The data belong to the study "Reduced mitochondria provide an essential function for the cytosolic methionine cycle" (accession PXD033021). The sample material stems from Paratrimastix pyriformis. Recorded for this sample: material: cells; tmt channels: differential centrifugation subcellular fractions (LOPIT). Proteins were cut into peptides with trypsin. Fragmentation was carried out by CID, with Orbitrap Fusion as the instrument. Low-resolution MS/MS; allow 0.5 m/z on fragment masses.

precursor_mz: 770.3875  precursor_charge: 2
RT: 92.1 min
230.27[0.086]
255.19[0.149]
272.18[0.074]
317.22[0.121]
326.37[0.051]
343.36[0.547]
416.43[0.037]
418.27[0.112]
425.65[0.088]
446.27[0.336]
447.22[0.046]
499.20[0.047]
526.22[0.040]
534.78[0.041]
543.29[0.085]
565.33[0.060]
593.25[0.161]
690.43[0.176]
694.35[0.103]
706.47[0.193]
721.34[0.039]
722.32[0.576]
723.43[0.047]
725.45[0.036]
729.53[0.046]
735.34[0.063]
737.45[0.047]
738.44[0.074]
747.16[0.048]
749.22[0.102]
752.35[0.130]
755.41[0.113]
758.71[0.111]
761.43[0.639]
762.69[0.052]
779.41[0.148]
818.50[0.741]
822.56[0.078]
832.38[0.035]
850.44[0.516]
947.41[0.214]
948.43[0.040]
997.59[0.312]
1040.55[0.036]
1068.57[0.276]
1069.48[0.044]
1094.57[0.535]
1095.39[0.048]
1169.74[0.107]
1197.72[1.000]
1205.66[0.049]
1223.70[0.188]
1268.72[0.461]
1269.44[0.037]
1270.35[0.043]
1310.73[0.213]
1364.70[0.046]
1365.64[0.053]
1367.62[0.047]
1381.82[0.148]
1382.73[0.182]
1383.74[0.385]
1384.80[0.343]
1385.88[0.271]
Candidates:
1. [TMT6plex]-SEFEGAFAEAPR (firm)
Molecular formula: C66[13C]4H103N16[15N]O22 | Intensity explained: 66% | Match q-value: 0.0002 | Protein match: Ubiquitin-activating enzyme E1 1 (PAPYR_3168, A0ABQ8UUX3)
Fragment matches: y2-NH3 255.19, y2 272.18, b1 317.22, y3-NH3 326.37, y3 343.36, a2 418.27, b2 446.27, b2 isotope 447.22, y5-NH3 526.22, y5 543.29, a3 565.33, b3 593.25, y6 690.43, a4 694.35, b4 722.32, b4 isotope 723.43, b5 779.41, y8 818.50, a6 822.56, b6-H2O 832.38, b6 850.44, y9 947.41, y9 isotope 948.43, b7 997.59, a8 1040.55, b8 1068.57, b8 isotope 1069.48, y10 1094.57, y10 isotope 1095.39, b9 1197.72, y11-H2O 1205.66, y11 1223.70, b10 1268.72, b11 1365.64